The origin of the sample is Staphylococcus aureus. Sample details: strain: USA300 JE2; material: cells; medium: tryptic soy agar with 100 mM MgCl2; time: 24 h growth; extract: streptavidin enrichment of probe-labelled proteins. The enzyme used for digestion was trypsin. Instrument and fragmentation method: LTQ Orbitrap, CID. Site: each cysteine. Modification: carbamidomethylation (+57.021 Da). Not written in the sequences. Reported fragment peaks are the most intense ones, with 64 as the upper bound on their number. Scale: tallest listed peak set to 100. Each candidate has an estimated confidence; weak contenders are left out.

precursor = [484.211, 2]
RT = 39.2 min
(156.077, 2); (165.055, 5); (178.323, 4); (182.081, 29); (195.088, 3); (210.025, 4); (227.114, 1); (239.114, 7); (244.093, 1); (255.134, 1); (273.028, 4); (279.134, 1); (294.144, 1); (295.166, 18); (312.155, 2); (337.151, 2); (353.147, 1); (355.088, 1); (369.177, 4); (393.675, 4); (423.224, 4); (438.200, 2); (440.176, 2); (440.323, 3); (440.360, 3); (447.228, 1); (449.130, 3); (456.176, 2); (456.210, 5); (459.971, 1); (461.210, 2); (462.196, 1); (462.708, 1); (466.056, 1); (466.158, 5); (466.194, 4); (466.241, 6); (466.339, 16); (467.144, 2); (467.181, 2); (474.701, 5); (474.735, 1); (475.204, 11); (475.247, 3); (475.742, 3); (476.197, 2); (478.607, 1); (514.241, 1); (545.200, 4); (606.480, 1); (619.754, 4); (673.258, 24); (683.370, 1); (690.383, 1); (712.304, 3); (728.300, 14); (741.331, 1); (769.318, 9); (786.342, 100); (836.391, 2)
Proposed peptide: NEDWQLY, 85%
Modifications: none | Elemental formula: C44H58N10O15 | Monoisotopic mass: 966.4083 Da | Explained intensity: 57% | Measured neutral mass: 966.407 Da | Peptide ends: one end was not made by the enzyme | Order not fixed by the main ion series: N1-E2, D3-W4
What each peak is:
(156.077, 2) ?; (165.055, 5) ?; (178.323, 4) ?; (182.081, 29) y1; (195.088, 3) ?; (210.025, 4) ?; (227.114, 1) ?; (239.114, 7) ?; (244.093, 1) b2; (255.134, 1) ?; (273.028, 4) ?; (279.134, 1) ?; (294.144, 1) ?; (295.166, 18) y2; (312.155, 2) ?; (337.151, 2) ?; (353.147, 1) ?; (355.088, 1) ?; (369.177, 4) ?; (393.675, 4) ?; (423.224, 4) y3; (438.200, 2) ?; (440.176, 2) ?; (440.323, 3) ?; (440.360, 3) ?; (447.228, 1) ?; (449.130, 3) ?; (456.176, 2) ?; (456.210, 5) ?; (459.971, 1) ?; (461.210, 2) ?; (462.196, 1) ?; (462.708, 1) ?; (466.056, 1) ?; (466.158, 5) ?; (466.194, 4) ?; (466.241, 6) ?; (466.339, 16) ?; (467.144, 2) ?; (467.181, 2) ?; (474.701, 5) ?; (474.735, 1) ?; (475.204, 11) parent-H2O(2+); (475.247, 3) ?; (475.742, 3) ?; (476.197, 2) ?; (478.607, 1) ?; (514.241, 1) ?; (545.200, 4) b4; (606.480, 1) ?; (619.754, 4) ?; (673.258, 24) b5; (683.370, 1) ?; (690.383, 1) ?; (712.304, 3) ?; (728.300, 14) ?; (741.331, 1) ?; (769.318, 9) b6-NH3; (786.342, 100) b6; (836.391, 2) ?